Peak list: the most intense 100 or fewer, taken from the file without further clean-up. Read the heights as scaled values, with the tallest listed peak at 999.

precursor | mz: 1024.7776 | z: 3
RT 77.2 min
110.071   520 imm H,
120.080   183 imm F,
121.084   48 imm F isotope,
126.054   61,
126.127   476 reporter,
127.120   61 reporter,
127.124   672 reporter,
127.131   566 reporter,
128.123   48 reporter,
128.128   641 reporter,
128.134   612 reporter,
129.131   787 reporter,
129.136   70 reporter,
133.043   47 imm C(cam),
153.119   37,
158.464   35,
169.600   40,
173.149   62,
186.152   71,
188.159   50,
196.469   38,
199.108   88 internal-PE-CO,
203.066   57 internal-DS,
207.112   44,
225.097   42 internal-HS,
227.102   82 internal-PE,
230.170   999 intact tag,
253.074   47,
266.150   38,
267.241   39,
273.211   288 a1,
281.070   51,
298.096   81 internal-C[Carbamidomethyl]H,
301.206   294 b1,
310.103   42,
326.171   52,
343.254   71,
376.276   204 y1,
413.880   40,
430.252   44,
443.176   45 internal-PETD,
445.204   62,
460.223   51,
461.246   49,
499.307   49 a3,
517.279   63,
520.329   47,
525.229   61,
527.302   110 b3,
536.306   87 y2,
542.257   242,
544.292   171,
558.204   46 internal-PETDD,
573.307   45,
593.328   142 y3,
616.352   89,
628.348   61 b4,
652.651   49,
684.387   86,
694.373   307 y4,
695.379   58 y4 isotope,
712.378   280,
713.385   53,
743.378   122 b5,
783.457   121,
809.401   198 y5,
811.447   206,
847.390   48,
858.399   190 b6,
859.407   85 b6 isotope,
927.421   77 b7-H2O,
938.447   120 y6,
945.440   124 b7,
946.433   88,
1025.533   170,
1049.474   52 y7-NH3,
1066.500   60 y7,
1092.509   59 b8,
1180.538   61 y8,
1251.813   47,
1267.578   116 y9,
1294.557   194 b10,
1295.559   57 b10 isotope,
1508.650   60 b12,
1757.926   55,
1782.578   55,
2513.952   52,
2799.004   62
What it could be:
1. [TMT6plex]-APETDDSFSDVDC[Carbamidomethyl]HSNQEDTGC[Carbamidomethyl]K[TMT6plex] (0.99)
Backbone bonds with an ion: 18 of 22
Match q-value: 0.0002
Species: Homo sapiens
Precursor neutral mass: 3071.311 Da

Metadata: Taxon: Homo sapiens. Sample conditions: strain: KKU-055; material: biliary tract cancer cells; extract: whole proteome. The digest was prepared with trypsin. The instrument in this experiment was Q Exactive.